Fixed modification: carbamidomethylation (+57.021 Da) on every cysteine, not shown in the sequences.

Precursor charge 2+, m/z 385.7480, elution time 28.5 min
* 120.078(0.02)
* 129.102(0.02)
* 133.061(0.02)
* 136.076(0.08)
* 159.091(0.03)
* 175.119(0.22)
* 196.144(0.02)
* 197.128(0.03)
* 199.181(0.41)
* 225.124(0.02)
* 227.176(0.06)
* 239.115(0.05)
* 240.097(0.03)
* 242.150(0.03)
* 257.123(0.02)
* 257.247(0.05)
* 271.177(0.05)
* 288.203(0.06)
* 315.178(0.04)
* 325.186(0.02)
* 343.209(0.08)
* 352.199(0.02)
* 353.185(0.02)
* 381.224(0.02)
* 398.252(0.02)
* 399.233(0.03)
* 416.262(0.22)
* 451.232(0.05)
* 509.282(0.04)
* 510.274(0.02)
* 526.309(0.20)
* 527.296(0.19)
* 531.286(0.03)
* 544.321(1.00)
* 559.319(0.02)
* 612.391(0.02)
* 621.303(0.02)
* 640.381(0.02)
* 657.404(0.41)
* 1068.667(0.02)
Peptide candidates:
  LLQVAAR, probability 70%
  none of these, probability 30%
Peak assignments: y1 at 175.119 | a2 at 199.181 | b2 at 227.176 | internal LQ at 242.150 | y4-H2O at 398.252 | y4-NH3 at 399.233 | y4 at 416.262 | y5-NH3 at 527.296 | y5 at 544.321 | y6-NH3 at 640.381 | y6 at 657.404

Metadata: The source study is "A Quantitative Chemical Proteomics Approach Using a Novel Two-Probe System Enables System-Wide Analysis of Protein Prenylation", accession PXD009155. The study covers Homo sapiens and Mus musculus. The proteins were cleaved with trypsin. MS/MS acquired on Q Exactive.